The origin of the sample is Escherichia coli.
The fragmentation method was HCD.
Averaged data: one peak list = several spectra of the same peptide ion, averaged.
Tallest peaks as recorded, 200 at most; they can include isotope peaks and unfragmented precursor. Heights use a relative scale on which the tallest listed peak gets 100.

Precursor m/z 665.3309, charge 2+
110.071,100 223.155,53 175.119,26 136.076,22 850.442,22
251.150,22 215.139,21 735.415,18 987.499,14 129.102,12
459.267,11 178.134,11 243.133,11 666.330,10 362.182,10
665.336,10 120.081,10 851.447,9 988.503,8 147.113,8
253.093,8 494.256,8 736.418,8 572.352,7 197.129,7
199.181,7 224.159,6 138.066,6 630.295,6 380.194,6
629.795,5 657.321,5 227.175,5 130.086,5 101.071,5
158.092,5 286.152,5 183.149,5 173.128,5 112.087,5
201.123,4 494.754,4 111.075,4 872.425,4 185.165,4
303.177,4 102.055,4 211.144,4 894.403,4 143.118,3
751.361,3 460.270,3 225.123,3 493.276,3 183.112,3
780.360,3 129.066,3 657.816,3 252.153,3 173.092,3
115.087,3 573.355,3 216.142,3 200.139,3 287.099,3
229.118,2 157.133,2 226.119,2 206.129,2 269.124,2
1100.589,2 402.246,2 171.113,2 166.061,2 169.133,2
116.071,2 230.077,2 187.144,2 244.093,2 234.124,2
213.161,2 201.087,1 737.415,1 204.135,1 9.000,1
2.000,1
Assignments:
| m/z | ion |
|---|---|
| 175.12 | y1 +R |
| 303.18 | y2 +Q |
| 402.25 | y3 +V |
| 459.27 | y4 +G |
| 572.35 | y5 +L |
| 735.42 | y6 +Y |
| 850.44 | y7 +D |
| 987.50 | y8 +H |
| 494.26 | y8 2+ |
| 1100.59 | y9 +L |
| 230.08 | b2 +DN |
| 158.09 | y1-NH3 |
| 286.15 | y2-NH3 |
| 665.34 | precursor 2+ |
| 143.12 | internal LG-CO |
| 171.11 | internal LG |
| 223.16 | internal LH-CO |
| 251.15 | internal LH |
| 253.09 | internal HD |
| 101.07 | Imm-Q |
| 110.07 | Imm-H |
| 112.09 | Imm-R-NH3 |
| 136.08 | Imm-Y |
| 111.08 | Imm-H iso1 |
| 224.16 | internal LH-CO iso1 |
| 252.15 | internal LH iso1 |
| 460.27 | y4 iso1 |
| 494.75 | y8 2+ iso1 |
| 573.36 | y5 iso1 |
| 736.42 | y6 iso1 |
| 737.42 | y6 iso2 |
| 851.45 | y7 iso1 |
| 988.50 | y8 iso1 |
Peptide: DNLHDYLGVQR
Posterior probability: 99%
Theoretical neutral mass: 1328.6473 Da
Bond coverage: 9 of 10
Protein: Lon protease (lon, P0A9M0)
Protein positions: 573-583
Taxon: Escherichia coli
Order not fixed by the main ion series: D1-N2